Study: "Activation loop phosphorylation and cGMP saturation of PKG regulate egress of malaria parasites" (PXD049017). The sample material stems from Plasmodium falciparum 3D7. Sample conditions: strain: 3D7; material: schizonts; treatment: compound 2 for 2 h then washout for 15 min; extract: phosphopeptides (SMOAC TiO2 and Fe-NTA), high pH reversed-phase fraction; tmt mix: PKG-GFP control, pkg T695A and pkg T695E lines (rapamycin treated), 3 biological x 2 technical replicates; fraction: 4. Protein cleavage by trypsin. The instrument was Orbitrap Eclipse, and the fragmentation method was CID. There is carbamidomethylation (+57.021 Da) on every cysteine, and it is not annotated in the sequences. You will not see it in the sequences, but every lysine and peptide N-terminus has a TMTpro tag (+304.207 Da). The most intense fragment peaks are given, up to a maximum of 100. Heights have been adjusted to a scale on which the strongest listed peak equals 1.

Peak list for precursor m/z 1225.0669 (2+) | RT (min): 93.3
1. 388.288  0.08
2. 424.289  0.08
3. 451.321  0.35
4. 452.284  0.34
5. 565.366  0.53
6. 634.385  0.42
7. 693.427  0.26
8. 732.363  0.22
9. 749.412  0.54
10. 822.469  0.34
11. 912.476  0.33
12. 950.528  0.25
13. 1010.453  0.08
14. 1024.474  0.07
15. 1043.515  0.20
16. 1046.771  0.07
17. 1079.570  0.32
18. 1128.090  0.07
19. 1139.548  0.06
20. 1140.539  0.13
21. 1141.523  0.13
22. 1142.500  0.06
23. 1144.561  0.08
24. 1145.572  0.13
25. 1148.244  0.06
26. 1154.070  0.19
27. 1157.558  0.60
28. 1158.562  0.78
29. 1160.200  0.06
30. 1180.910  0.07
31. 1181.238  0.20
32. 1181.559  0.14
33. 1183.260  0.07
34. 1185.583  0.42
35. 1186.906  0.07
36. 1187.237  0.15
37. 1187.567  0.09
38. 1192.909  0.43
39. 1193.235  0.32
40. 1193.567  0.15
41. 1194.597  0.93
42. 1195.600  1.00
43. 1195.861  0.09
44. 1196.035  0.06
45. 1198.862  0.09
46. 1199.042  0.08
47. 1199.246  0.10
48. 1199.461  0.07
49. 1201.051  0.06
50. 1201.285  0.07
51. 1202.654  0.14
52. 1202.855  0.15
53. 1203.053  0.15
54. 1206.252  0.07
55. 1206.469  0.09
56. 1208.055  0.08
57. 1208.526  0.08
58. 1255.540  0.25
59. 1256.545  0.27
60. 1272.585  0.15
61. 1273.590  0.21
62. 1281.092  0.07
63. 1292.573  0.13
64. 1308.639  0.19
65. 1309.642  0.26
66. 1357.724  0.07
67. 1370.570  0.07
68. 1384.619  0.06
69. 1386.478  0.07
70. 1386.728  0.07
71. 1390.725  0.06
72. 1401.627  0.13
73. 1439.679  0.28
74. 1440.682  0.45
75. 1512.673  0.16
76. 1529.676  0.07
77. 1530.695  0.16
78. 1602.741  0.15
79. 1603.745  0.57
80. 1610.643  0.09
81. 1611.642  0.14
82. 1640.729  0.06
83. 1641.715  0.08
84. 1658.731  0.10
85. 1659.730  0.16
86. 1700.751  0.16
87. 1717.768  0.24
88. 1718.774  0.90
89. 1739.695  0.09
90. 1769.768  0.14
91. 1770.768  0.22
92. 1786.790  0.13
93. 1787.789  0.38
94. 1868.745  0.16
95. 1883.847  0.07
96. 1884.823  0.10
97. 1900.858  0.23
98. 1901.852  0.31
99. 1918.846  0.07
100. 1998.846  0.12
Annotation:
451.321,y1
732.363,y3
1010.453,y5
1255.540,y7
1370.570,y8
452.284,b1
565.366,b2
693.427,b3
822.469,b4
950.528,b5
1079.570,b6
1194.597,b7
1308.639,b8
1439.679,b9
1602.741,b10
1717.768,b11
634.385,y3-H3PO4
749.412,y4-H3PO4
912.476,y5-H3PO4
1043.515,y6-H3PO4
1157.558,y7-H3PO4
1272.585,y8-H3PO4
1401.627,y9-H3PO4
1529.676,y10-H3PO4
1610.643,y10-NH3
1658.731,y11-H3PO4
1739.695,y11-NH3
1700.751,b11-NH3
1786.790,b12-H3PO4
424.289,a1
1158.562,y7-H3PO4 M+1
1195.600,b7 M+1
1256.545,y7 M+1
1273.590,y8-H3PO4 M+1
1309.642,b8 M+1
1440.682,b9 M+1
1611.642,y10-NH3 M+1
1659.730,y11-H3PO4 M+1
Proposed peptides:
- FIQEQEDNMYDS(+79.97)NK (99%)
Mods: phosphorylation on S12 | Calculated monoisotopic mass: 2448.1166 Da | Precursor error: +1.1 ppm | Explained intensity: 55% | Species: Plasmodium falciparum | Observed mass: 2448.119 Da | Order not shown by the fragments: S12-N13